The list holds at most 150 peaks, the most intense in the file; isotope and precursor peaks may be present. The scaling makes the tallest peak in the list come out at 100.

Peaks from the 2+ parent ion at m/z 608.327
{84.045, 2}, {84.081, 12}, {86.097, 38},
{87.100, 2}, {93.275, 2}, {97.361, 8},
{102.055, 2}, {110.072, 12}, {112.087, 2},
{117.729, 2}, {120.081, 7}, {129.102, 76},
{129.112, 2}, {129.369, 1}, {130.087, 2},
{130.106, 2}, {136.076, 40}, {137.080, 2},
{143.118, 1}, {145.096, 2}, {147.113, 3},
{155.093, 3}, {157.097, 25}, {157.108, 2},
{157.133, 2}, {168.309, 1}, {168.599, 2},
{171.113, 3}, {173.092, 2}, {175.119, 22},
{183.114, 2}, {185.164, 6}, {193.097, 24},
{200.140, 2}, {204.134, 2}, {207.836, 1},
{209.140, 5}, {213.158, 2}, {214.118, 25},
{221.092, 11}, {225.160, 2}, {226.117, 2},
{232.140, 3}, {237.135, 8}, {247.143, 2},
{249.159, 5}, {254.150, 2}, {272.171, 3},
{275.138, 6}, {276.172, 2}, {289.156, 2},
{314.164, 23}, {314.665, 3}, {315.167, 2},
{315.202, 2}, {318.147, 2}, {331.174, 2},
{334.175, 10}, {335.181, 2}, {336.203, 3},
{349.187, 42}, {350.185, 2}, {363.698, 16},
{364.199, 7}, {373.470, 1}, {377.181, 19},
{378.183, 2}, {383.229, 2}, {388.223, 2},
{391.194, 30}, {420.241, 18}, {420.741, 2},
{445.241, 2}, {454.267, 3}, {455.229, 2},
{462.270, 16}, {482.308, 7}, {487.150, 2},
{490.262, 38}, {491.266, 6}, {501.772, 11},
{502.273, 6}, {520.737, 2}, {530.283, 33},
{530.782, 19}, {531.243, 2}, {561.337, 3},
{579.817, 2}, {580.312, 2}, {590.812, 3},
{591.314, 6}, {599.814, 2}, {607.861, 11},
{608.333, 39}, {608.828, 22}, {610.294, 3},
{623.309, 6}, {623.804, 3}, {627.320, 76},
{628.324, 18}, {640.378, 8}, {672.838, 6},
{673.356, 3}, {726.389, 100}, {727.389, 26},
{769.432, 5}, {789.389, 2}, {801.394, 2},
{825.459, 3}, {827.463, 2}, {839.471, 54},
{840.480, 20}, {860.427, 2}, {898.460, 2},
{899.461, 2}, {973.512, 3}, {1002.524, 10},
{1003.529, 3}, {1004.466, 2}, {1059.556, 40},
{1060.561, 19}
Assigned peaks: 175.119 -> y1 +R, 391.194 -> y3 +SE, 627.320 -> y5 +HV, 314.164 -> y5 2+, 839.471 -> y7 +IV, 420.241 -> y7 2+, 501.772 -> y8 2+ +Y, 1059.556 -> y9 +G, 530.283 -> y9 2+, 579.817 -> y10 2+ +V, 157.097 -> b2 +GV, 214.118 -> b3 +G, 377.181 -> b4 +Y, 490.262 -> b5 +I, 726.389 -> b7 +VH, 363.698 -> b7 2+, 825.459 -> b8 +V, 157.108 -> y1-H2O, 610.294 -> y5-NH3, 129.102 -> a2, 349.187 -> a4, 462.270 -> a5, 599.814 -> parent-NH3 2+, 185.164 -> int. IV-CO, 193.097 -> int. GY-CO, 209.140 -> int. VH-CO, 213.158 -> int. IV, 221.092 -> int. GY, 237.135 -> int. VH, 334.175 -> int. GYI, 336.203 -> int. VHV, 84.045 -> imm E-H2O, 86.097 -> imm L/I, 102.055 -> imm E, 110.072 -> imm H, 112.087 -> imm R-NH3, 129.112 -> imm R, 136.076 -> imm Y, 87.100 -> imm L/I M+1, 137.080 -> imm Y M+1, 314.665 -> y5 2+ M+1, 315.167 -> y5 2+ M+2, 335.181 -> int. GYI M+1, 364.199 -> b7 2+ M+1, 378.183 -> b4 M+1, 420.741 -> y7 2+ M+1, 491.266 -> b5 M+1, 502.273 -> y8 2+ M+1, 530.782 -> y9 2+ M+1, 628.324 -> y5 M+1, 727.389 -> b7 M+1, 840.480 -> y7 M+1, 1060.561 -> y9 M+1
First choice: GVGYIVHVSER, 99%
Matched intensity: 78% | Bond coverage: 9 of 10 | Protein match: Holliday junction branch migration complex subunit RuvA (ruvA, A1AZW3) | Organism: Paracoccus denitrificans | Precursor neutral mass: 1214.639 Da

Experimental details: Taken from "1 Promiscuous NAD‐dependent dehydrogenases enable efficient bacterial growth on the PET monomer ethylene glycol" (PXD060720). Species sampled: Paracoccus denitrificans SD1. Experimental condition: material: cells. Protease for the digest: trypsin. Mass spectrometer: Orbitrap Exploris 480. Fragmentation method: HCD.